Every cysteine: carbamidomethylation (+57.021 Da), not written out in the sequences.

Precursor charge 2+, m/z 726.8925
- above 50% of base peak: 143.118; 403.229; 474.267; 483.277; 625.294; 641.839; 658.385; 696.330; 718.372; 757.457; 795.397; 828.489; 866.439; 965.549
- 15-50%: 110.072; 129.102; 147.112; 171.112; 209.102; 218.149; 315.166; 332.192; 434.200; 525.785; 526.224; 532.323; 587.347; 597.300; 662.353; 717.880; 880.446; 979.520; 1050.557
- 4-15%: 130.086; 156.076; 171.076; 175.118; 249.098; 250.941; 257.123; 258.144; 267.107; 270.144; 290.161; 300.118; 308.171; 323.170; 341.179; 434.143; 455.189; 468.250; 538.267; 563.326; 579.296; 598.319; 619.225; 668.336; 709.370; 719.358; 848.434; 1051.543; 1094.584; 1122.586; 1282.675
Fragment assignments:
- y1, 147.112
- y2, 218.149
- y3, 332.192
- y4, 403.229
- y5, 474.267
- y6, 587.347
- y7, 658.385
- y8, 757.457
- y9, 828.489
- y10, 965.549
- y10++, 483.277
- y11, 1094.584
- y12++, 598.319
- y13, 1282.675
- y13++, 641.839
- b2, 171.112
- b3, 258.144
- b6, 625.294
- b7, 696.330
- b8, 795.397
- b9, 866.439
- b10, 979.520
- b11, 1050.557
- b11++, 525.785
- y1-H2O, 129.102
- y1-NH3, 130.086
- y3-NH3, 315.166
- b4-H2O, 341.179
- b9-H2O, 848.434
- a2, 143.118
- a6, 597.300
- a7, 668.336
- p-H2O++, 717.880
- p-NH3++, 718.372
- int. HA, 209.102
- int. EH-H2O, 249.098
- int. AAN, 257.123
- int. EH, 267.107
- int. HAV, 308.171
- int. STEH, 455.189
- immonium H, 110.072
Assignment: AVSTEHAVALAANAK
Certainty: secure, 99%
Modified residues: none
Precursor mass error: -1.9 ppm
Bond coverage: 13 of 14
Protein: Transketolase-like protein 1 (TKTL1, P51854)
Protein positions: 425-439

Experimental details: Source species: Homo sapiens. The spectra were recorded with HCD fragmentation.